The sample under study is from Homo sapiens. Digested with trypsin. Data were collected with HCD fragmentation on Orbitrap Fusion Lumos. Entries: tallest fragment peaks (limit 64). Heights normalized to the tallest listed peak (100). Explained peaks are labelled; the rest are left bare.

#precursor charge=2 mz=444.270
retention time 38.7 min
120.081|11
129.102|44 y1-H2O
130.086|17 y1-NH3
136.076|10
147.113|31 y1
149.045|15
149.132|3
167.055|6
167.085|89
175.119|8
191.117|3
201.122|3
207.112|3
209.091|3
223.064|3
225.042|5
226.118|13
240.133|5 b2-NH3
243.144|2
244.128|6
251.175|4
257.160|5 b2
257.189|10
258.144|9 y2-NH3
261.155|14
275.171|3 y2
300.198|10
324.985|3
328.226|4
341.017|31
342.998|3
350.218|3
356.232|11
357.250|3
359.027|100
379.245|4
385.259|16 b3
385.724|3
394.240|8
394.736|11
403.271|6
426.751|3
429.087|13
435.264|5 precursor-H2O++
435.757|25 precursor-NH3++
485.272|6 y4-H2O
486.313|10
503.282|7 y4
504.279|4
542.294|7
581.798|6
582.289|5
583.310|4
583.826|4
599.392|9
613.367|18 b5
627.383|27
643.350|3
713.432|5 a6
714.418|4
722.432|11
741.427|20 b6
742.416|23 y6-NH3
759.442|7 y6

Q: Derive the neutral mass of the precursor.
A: 886.525 Da; that is (m/z − 1.00728) times 2.

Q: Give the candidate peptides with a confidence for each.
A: KQKEVQK
Confidence: probable

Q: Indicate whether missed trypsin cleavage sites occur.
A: 2, on the C-terminal side of K1 and K3.

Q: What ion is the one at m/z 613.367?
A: mz=613.367; ion=b5; description=the first 5 residues (KQKEV), charge 1+

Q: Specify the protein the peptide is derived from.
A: Macoilin (MACO1, Q8N5G2), residues 182 to 188.

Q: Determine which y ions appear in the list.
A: y1, y2, y4 and y6.